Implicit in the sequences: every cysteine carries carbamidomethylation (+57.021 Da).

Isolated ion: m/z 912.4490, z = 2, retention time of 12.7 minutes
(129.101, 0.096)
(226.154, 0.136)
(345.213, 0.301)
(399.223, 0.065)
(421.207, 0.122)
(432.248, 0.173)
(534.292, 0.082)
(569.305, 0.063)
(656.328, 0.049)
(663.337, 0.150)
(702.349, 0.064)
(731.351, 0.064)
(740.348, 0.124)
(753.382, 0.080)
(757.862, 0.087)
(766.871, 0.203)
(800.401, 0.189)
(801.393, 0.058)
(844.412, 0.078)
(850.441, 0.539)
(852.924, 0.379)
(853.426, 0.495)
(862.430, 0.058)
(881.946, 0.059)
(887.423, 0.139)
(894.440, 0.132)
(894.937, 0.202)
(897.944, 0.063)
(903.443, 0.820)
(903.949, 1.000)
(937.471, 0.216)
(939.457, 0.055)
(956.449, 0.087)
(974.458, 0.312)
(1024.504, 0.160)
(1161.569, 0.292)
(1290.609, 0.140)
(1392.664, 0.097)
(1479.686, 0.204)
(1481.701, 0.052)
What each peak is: y3 +PKT at 345.213, y4 +S at 432.248, y5 +H at 569.305, y6 +S at 656.328, y7 +P at 753.382, y8 +P at 850.441, y9 +S at 937.471, y10 +S at 1024.504, y11 +H at 1161.569, y12 +E at 1290.609, y13++ +I at 702.349, y14++ +E at 766.871, b3 +YKE at 421.207, b4 +I at 534.292, b5 +E at 663.337, b6 +H at 800.401, b7 +S at 887.423, b8 +S at 974.458, b12 at 1392.664, b13 +S at 1479.686, b13++ at 740.348, b15++ +PK at 852.924, y14-H2O++ at 757.862, b8-H2O at 956.449, b13-H2O++ at 731.351, b15-NH3++ at 844.412, p-H2O++ at 903.443, p-NH3++ at 903.949, int PK at 226.154, b15++ isotope at 853.426
Proposed peptides:
#1 YKEIEHSSPPSHSPKT (confidence 0.98)
Explained intensity: 89%; Cleavages seen: 13 of 15; Precursor neutral mass: 1822.883 Da; Stretches of unproven order: Y1-K2, P14-K15

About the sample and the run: Fragmentation method: HCD. No biological sample was used; the peptides were synthesised.